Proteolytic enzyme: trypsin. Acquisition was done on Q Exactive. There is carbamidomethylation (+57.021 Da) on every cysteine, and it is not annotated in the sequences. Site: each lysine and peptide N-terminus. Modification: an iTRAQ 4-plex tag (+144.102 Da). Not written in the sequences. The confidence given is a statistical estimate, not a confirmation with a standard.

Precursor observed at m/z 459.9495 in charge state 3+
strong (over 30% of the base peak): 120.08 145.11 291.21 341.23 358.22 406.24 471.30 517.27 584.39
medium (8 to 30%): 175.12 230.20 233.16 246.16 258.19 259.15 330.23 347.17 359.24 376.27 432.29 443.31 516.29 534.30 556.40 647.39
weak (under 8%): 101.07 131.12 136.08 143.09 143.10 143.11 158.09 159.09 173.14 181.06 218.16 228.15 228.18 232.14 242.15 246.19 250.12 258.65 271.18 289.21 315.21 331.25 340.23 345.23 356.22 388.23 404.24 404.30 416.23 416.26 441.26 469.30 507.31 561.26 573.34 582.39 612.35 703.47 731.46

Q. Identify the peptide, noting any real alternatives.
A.
  NVLLFLQDK | 0.99

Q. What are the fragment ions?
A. [(101.07, "imm. Q"), (120.08, "imm. F"), (145.11, "tag ion"), (242.15, "LQ internal"), (258.65, "y3-H2O++"), (259.15, "b1+"), (291.21, "y1+"), (330.23, "a2+"), (358.22, "b2+"), (388.23, "y2-H2O+"), (406.24, "y2+"), (443.31, "a3+"), (471.30, "b3+"), (516.29, "y3-H2O+"), (517.27, "y3-NH3+"), (534.30, "y3+"), (556.40, "a4+"), (584.39, "b4+"), (647.39, "y4+"), (703.47, "a5+"), (731.46, "b5+")]

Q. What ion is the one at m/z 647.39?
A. Peak m/z 647.39 -> y4+: the last 4 residues (LQDK), charge 1+.